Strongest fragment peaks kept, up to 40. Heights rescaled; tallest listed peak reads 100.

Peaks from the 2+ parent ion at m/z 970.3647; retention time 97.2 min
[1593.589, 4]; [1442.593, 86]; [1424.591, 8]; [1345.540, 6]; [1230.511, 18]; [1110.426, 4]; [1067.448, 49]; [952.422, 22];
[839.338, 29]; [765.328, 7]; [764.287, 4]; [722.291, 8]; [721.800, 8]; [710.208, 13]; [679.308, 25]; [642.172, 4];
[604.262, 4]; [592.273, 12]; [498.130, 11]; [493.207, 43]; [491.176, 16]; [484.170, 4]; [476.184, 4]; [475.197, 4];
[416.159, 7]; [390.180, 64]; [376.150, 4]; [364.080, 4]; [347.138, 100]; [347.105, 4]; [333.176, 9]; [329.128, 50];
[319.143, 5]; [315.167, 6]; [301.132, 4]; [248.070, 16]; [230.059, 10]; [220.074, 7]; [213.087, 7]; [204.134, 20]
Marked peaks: 204.134 y2 +GK | 333.176 y3 +E | 493.207 y4 +C[Carbamidomethyl] | 592.273 y5 +V | 679.308 y6 +S | 839.338 y7 +C[Carbamidomethyl] | 952.422 y8 +L | 1067.448 y9 +D | 1230.511 y10 +Y | 1345.540 y11 +D | 1442.593 y12 +P | 721.800 y12++ | 1593.589 y13 +C[Trioxidation] | 248.070 b2 +C[Carbamidomethyl]S | 347.138 b3 +V | 498.130 b4 +C[Trioxidation] | 710.208 b6 +PD | 315.167 y3-H2O | 475.197 y4-H2O | 476.184 y4-NH3 | 1424.591 y12-H2O | 230.059 b2-H2O | 329.128 b3-H2O | 220.074 a2 | 319.143 a3 | 213.087 PD internal | 364.080 C[Trioxidation]PD internal | 376.150 PDY internal | 491.176 PDYD internal | 604.262 PDYDL internal | 764.287 PDYDLC[Carbamidomethyl] internal
Proposed sequence: C[Carbamidomethyl]SVC[Trioxidation]PDYDLC[Carbamidomethyl]SVC[Carbamidomethyl]EGK (prob. 90%)
Calculated monoisotopic mass: 1938.7104 Da | Precursor mass error: +2.3 ppm | Explained intensity: 85% | Bond coverage: 13 of 15 | From protein: Sequestosome-1 (SQSTM1, Q13501) | Position in protein: 142-157 | Precursor neutral mass: 1938.715 Da | Order taken from the database: C1-S2, G15-K16

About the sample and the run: Species: Homo sapiens. Recorded for this sample: material: cell line lysate, R-catcher-enriched proteins; treatment: R-catcher pull-down (N-terminal arginylation binder); extract: whole-protein tryptic digest, high-pH RPLC fractionated; fraction: high-pH fraction 11. Protein cleavage by trypsin. Instrument: Q Exactive; fragmentation: HCD.